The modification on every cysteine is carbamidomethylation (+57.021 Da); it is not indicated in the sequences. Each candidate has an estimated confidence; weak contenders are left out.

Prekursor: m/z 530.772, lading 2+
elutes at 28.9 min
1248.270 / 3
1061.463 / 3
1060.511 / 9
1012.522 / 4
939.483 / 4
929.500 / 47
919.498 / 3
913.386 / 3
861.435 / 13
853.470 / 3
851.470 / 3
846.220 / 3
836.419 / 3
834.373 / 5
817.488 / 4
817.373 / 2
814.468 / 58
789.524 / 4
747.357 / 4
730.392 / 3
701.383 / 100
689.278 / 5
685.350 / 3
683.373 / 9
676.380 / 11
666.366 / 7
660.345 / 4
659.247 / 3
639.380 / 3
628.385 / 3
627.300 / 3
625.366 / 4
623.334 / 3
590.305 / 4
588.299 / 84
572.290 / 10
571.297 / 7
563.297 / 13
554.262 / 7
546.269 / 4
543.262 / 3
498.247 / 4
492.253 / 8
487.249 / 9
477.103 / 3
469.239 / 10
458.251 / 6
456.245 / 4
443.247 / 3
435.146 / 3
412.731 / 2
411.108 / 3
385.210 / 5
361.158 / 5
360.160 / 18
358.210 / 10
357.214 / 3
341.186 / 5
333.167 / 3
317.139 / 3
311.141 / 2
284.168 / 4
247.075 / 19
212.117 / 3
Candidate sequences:
1. MDLLTENPK, 99%
Modified residues: none; Molecular formula: C45H77N11O16S; Calculated monoisotopic mass: 1059.5270 Da; Bond coverage: 7 of 8; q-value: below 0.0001
Peak identities: {"b2": 247.075, "y3-NH3": 341.186, "y3": 358.210, "b3": 360.160, "int(DLLT)": 443.247, "y8-H2O++": 456.245, "y4-H2O": 469.239, "y4": 487.249, "y5": 588.299, "y6-H2O": 683.373, "y6": 701.383, "y7": 814.468, "b7": 817.373, "y8": 929.500}

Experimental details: Sample: Flavobacterium johnsoniae. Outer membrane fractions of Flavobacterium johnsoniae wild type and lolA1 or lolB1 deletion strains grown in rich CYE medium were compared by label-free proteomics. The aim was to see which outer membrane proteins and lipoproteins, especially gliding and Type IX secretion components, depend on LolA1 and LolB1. The digesting enzyme was trypsin. Instrument of acquisition: timsTOF Pro.